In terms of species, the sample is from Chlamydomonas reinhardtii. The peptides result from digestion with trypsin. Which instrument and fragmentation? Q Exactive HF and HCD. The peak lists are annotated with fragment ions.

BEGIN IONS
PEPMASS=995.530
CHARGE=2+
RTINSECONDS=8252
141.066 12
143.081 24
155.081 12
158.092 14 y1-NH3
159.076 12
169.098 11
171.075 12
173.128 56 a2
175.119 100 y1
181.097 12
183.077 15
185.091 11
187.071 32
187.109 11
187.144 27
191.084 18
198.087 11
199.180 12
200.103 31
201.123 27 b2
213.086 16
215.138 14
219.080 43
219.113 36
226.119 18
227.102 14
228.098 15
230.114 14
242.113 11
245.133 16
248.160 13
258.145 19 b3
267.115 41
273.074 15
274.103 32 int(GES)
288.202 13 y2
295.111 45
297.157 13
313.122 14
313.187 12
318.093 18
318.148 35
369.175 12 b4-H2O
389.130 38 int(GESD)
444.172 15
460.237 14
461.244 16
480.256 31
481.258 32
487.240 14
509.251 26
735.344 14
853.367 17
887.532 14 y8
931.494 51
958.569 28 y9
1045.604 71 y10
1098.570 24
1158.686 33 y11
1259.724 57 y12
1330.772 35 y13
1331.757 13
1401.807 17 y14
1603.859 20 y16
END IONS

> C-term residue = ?
Arginine [R].

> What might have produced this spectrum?
SLGESDAATLSATSNLALLR 99%

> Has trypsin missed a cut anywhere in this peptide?
It has none.